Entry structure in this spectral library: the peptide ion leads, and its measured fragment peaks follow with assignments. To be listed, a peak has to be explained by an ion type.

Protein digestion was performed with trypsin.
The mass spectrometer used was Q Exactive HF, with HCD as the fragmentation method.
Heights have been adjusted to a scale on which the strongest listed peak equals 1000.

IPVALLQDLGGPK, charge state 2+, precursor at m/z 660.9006
1207.710(150) [y12]
1110.655(414) [y11]
1011.585(1000) [y10]
940.548(476) [y9]
827.464(663) [y8]
714.380(347) [y7]
604.357(273) [y12++]
586.322(200) [y6]
494.335(137) [b5]
471.294(249) [y5]
381.251(446) [b4]
358.209(197) [y4]
353.255(180) [a4]
310.213(137) [b3]
268.166(595) [int PVA]
229.119(113) [int DL]
211.145(479) [b2]
201.124(181) [int DL-CO]
197.129(487) [int PV]
185.129(114) [int AL]
183.150(334) [a2]
171.113(144) [int VA]
169.134(698) [int PV-CO]
157.134(140) [int AL-CO]
147.113(166) [y1]
143.118(120) [int VA-CO]
130.087(118) [y1-NH3]
129.103(277) [y1-H2O]
Match confidence: 99%

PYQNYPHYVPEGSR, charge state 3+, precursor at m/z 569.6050
1041.513(525) [y9]
944.460(162) [y8]
807.401(520) [y7]
805.375(122) [y13++]
763.343(89) [b6]
715.332(225) [y12-NH3++]
714.837(135) [y12-H2O++]
666.290(113) [b5]
644.338(351) [y6]
545.269(1000) [y5]
528.242(68) [y5-NH3]
521.261(207) [y9++]
503.225(83) [b4]
472.734(146) [y8++]
450.704(379) [b7++]
406.173(182) [int YQN]
389.184(69) [b3]
319.173(231) [y3]
292.130(188) [int YQ]
273.137(79) [y5++]
261.124(158) [b2]
243.109(101) [int QN]
235.120(194) [int PH]
233.129(607) [a2]
207.125(107) [int PH-CO]
175.119(145) [y1]
136.076(541) [Y immonium]
Match confidence: 99%